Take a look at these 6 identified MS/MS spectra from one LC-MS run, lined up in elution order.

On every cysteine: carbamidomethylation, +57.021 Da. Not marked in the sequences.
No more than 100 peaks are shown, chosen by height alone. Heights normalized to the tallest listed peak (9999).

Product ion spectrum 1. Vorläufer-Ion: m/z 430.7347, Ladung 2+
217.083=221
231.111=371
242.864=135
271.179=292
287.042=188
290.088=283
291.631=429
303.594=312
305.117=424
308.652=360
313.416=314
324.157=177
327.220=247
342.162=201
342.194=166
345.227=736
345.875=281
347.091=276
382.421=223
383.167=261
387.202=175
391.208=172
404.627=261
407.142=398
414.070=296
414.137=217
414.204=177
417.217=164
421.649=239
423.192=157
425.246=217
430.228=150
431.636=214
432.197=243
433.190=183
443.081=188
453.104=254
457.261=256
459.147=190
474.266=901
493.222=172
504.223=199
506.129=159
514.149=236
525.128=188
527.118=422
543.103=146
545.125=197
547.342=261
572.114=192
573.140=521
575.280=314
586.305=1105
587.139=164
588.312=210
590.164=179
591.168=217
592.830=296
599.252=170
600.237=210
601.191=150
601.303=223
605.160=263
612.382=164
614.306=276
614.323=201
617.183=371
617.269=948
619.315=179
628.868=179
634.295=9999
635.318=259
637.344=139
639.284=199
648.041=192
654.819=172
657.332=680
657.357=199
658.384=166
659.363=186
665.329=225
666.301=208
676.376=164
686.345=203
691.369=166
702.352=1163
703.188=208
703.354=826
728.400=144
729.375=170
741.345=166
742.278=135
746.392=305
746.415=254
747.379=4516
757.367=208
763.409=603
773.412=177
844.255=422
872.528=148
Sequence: ILCEGLR
Probability: 85%
Lower-ranked matches: LLCEGLR, 10%
Elemental formula: C36H65N11O11S; Precursor neutral mass: 859.455 Da; Order not fixed by the main ion series: G5-L6
Ions assigned (first sequence): y3 +GLR = 345.227, y4 +E = 474.266, y5 +C = 634.295, y6 +L = 747.379, b3 +ILC = 387.202, b6 +EGL = 686.345, y2-NH3 = 271.179, y5-NH3 = 617.269, y5-H2O²⁺ = 308.652, y6-H2O = 729.375

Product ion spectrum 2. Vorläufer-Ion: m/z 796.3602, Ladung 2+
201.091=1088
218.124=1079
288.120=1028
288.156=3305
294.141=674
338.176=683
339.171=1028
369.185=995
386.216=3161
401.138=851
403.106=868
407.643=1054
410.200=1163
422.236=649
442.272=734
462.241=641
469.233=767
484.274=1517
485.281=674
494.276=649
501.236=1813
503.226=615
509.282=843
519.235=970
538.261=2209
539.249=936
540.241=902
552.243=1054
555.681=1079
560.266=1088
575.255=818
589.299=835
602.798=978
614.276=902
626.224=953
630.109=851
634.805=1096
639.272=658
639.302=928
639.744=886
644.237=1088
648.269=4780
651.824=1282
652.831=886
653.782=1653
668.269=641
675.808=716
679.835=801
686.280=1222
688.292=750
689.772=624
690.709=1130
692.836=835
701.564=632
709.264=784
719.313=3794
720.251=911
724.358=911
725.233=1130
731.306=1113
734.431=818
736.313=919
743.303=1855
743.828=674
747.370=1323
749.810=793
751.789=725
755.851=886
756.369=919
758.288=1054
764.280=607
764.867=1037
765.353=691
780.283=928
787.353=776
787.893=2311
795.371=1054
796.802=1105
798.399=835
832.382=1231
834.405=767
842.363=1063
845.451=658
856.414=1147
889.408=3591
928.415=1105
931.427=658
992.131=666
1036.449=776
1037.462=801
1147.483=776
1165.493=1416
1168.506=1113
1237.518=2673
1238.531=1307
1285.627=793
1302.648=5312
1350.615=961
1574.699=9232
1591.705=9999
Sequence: QNLAEM[Oxidation]GLAM[Oxidation]DPNR
Probability: 99%
Lower-ranked matches: -
Elemental formula: C63H106N20O24S2; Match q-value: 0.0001; Precursor neutral mass: 1590.706 Da; Order not fixed by the main ion series: Q1-A4, P12-R14
Ions assigned: y3 +PNR = 386.216, y4 +D = 501.236, y5 +M[Oxidation] = 648.269, y6 +A = 719.313, y7 +L = 832.382, y8 +G = 889.408, y9 +M[Oxidation] = 1036.449, y10 +E = 1165.493, y3-NH3 = 369.185, y10-H2O = 1147.483, b3-H2O = 338.176, b3-NH3 = 339.171, b4-NH3 = 410.200, b5-H2O = 538.261, b5-NH3 = 539.249, b6-CH4SO = 639.302, b6-NH3 = 686.280, b7-NH3 = 743.303, parent-H2O²⁺ = 787.353, parent = 1591.705
Probable co-eluting peptide: GGKPEPPAM[Oxidation]PQPVPTA (2+, m/z 795.40): y3 = 288.156, y5 = 484.274, y8 = 856.414, b13 = 1302.648

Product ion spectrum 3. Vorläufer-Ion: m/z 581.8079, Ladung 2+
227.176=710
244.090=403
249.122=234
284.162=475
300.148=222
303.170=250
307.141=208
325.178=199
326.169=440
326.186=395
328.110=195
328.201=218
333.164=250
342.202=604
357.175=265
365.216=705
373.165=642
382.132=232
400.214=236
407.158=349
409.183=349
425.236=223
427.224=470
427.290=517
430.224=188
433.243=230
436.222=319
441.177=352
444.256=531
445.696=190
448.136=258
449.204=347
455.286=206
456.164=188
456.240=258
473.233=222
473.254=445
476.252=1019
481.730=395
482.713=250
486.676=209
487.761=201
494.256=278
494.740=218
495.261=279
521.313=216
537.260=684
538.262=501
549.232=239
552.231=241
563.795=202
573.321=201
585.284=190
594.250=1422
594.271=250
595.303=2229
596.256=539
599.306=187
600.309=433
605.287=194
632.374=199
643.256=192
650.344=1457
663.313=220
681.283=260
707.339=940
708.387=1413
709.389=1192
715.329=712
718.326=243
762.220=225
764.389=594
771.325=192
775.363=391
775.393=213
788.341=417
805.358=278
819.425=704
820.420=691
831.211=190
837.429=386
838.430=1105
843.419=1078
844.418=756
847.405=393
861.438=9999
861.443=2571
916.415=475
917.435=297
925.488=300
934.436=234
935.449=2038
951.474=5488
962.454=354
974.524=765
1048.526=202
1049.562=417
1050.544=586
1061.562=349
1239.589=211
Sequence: TSLPNLFQDK
Probability: 99%
Lower-ranked matches: -
Elemental formula: C52H83N13O17; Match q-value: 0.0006; Precursor neutral mass: 1161.601 Da; Order not fixed by the main ion series: F7-K10
Ions assigned: y4 = 537.260, y5 +L = 650.344, y6 +N = 764.389, y7 +P = 861.443, y8 +L = 974.524, y8²⁺ = 487.761, y9 +S = 1061.562, y3-NH3 = 373.165, y7-H2O = 843.419, b3-H2O = 284.162, b5-H2O = 495.261, y4 M+1 = 538.262, y7-H2O M+1 = 844.418
Probable co-eluting peptide: ILDILGETCK (2+, m/z 581.31): b2 = 227.176, y2 = 307.141, b3 = 342.202, b4 = 455.286, y5 = 594.250, y6 = 707.339, y7 = 820.420, y8 = 935.449, y9 = 1048.526

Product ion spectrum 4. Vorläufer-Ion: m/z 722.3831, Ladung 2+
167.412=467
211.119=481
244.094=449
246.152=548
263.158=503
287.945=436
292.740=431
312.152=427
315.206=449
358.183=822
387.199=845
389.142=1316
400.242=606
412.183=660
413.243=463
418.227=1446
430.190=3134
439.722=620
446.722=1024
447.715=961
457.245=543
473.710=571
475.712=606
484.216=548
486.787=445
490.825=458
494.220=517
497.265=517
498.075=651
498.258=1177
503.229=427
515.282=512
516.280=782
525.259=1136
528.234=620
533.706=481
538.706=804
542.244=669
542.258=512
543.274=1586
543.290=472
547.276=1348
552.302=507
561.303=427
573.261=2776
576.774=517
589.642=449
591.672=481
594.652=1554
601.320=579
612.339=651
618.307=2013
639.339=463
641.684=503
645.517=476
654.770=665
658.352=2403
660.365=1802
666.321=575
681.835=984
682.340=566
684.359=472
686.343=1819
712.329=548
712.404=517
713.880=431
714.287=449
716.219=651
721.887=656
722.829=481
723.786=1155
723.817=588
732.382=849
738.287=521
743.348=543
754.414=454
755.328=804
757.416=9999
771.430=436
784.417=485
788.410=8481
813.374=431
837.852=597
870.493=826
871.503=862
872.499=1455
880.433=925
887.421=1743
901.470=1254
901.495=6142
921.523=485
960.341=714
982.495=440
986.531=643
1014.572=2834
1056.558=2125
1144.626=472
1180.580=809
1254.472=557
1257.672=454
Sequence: SVNEILGLAESSPK
Probability: 99%
Lower-ranked matches: -
Elemental formula: C62H106N16O23; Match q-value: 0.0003; Precursor neutral mass: 1442.752 Da; Order not fixed by the main ion series: S1-V2, N3-E4, G7-L8, A9-E10, S11-K14
Ions assigned: y4 = 418.227, y6 +AE = 618.307, y8 +GL = 788.410, y9 +L = 901.495, y10 +I = 1014.572, y12 +NE = 1257.672, b4 = 430.190, b5 +I = 543.274, b4-H2O = 412.183, b5-H2O = 525.259, a5 = 515.282

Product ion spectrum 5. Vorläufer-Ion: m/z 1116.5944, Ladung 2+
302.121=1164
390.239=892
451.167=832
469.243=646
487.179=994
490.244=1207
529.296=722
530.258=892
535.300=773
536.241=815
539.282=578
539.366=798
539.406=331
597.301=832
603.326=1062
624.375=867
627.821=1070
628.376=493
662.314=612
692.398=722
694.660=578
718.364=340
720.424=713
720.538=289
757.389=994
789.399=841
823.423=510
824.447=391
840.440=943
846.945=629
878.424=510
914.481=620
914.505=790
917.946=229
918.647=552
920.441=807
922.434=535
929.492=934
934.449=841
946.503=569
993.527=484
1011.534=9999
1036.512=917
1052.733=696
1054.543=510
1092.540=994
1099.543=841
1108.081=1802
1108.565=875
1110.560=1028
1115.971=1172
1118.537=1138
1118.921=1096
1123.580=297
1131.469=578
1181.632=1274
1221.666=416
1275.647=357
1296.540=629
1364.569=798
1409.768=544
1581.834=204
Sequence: VYLIYGNDLGLPPVDLDLDK
Probability: 90%
Lower-ranked matches: -
Elemental formula: C104H162N22O32; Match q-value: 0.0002; Precursor neutral mass: 2231.174 Da; Order not fixed by the main ion series: V1-N7, D8-L9, P13-V14, D17-K20
Ions assigned: y4 = 490.244, y5 +L = 603.326, y6 +D = 718.364, y8 +PV = 914.481, y9 +P = 1011.534, y11 +GL = 1181.632, y13 +DL = 1409.768, b7 = 823.423, b10 +DLG = 1108.565, b11 +L = 1221.666, y9-H2O = 993.527, b8-H2O = 920.441, parent-NH3²⁺ = 1108.081, internal YLI = 390.239

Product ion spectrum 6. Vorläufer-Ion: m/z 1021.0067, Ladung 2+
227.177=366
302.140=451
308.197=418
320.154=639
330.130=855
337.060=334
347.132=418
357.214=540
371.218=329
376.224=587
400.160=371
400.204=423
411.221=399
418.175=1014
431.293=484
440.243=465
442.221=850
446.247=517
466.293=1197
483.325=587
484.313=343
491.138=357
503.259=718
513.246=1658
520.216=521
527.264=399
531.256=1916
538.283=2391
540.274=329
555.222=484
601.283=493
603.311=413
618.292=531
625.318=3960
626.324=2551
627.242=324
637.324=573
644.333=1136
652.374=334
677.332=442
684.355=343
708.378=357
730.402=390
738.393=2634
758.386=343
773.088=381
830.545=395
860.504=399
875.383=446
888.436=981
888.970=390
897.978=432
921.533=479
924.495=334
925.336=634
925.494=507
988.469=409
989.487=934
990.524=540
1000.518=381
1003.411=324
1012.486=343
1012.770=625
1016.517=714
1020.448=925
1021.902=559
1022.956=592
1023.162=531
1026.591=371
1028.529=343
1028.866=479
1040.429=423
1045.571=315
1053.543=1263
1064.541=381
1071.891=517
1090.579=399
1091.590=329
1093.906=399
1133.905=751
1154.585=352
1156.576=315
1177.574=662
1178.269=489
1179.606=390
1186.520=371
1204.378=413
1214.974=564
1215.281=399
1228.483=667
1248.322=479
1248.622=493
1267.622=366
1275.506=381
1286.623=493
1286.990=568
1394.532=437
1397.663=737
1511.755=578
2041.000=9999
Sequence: CSVALLNETESVLSYLDK
Probability: 99%
Lower-ranked matches: -
Elemental formula: C88H145N21O32S; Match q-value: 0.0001; Precursor neutral mass: 2039.999 Da; Order not fixed by the main ion series: C1-V3, S11-V12, Y15-K18
Ions assigned: y4 = 538.283, y5 +S = 625.318, y6 +L = 738.393, y8 +SV = 924.495, y9 +E = 1053.543, y9²⁺ = 527.264, y10 +T = 1154.585, y12 +NE = 1397.663, b3 +CSV = 347.132, b4 +A = 418.175, b5 +L = 531.256, b6 +L = 644.333, b7 +N = 758.386, b9 +ET = 988.469, y3-H2O = 357.214, y16-NH3²⁺ = 888.970, b4-H2O = 400.160, b5-H2O = 513.246, b11-H2O = 1186.520, a5 = 503.259, parent-NH3²⁺ = 1012.486, parent = 2041.000, y5 M+1 = 626.324

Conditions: The analysed material came from Bos taurus. Embryo pools lysed, reduced, alkylated and Trypsin/LysC digested with PreOmics iST kit; one embryo-equivalent (~300 ng) on Aurora C18 nanoLC column, 120 min gradient, timsTOF Pro DDA-PASEF; spectral counting quantification. Sample details: strain: Holstein (donor dams); material: pooled embryos; setting: developed in vivo; time: blastocyst. Digestion was done with trypsin. Spectra were acquired on timsTOF Pro.